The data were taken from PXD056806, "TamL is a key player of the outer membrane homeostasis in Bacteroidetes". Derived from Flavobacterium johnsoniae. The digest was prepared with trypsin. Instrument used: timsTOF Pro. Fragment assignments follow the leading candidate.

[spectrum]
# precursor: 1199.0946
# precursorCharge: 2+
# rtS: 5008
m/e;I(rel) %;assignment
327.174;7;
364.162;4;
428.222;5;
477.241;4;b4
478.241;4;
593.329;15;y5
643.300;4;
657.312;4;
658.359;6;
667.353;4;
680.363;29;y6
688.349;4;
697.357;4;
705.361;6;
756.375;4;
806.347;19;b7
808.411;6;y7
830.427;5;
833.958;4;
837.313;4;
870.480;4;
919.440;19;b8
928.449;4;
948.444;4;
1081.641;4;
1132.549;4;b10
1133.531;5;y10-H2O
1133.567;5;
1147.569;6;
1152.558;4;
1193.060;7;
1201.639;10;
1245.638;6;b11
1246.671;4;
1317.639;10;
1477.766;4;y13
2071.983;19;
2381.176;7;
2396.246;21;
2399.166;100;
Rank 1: DVYVEEALNVLDDLQSPSYVK via the M+1 peak [0.90]
Monoisotopic mass: 2395.1795 Da | Protein: Carboxyl-terminal processing protease (SAMN05444388_101511, A0A1M5GQG6) | Location: 692-712 | Organism: Flavobacterium johnsoniae